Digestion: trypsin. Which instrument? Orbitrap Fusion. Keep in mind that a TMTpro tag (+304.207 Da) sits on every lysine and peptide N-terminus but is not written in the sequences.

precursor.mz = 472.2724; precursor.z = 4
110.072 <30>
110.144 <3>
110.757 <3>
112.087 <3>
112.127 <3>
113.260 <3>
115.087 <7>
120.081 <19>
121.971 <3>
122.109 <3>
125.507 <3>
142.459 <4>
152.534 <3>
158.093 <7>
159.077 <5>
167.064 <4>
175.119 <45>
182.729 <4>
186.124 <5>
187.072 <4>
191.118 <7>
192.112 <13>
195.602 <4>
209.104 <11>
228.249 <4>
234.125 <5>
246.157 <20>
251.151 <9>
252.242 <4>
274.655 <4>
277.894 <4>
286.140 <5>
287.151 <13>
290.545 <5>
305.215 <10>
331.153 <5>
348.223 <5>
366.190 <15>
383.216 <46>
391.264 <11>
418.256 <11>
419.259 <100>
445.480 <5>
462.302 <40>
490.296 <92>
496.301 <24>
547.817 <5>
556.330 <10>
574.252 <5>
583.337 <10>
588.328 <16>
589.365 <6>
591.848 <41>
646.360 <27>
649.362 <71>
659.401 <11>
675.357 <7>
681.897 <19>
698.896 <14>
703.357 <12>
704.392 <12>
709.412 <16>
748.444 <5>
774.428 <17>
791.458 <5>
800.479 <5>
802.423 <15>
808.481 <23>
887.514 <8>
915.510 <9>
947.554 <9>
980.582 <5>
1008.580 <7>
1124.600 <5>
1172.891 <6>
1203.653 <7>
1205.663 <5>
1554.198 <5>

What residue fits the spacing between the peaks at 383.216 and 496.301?
The spacing comes out at 113.085. That corresponds to leucine or isoleucine (L/I), residue mass 113.084.

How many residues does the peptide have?
The peptide is 14 residues long.

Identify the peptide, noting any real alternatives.
NAVDAFRVNVIHAR
Match probability: 0.99

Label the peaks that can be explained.
110.072 = imm. H, 112.087 = imm. R-NH3, 120.081 = imm. F, 158.093 = y1-NH3, 159.077 = DA-CO internal, 175.119 = y1, 187.072 = DA internal, 192.112 = y3^2, 209.104 = HA internal, 246.157 = y2, 251.151 = IH internal, 286.140 = AVD internal, 305.215 = intact tag, 366.190 = y3-NH3, 383.216 = y3, 391.264 = a1, 419.259 = b1, 462.302 = a2, 490.296 = b2, 496.301 = y4, 547.817 = y9-NH3^2, 556.330 = y9^2, 583.337 = y10-NH3^2, 589.365 = b3, 591.848 = y10^2, 646.360 = b9^2, 649.362 = y11^2, 698.896 = y12^2, 704.392 = b4, 709.412 = y6, 791.458 = y7-NH3, 808.481 = y7, 947.554 = y8-NH3

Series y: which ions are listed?
y1, y2, y3, y4, y6, y7, y9, y10, y11 and y12.

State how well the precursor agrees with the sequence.
Theoretical m/z = 472.2725, thus error = -0.1 ppm.

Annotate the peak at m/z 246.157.
m/z 246.157 is identified as y2, representing the last 2 residues (AR), charge 1+.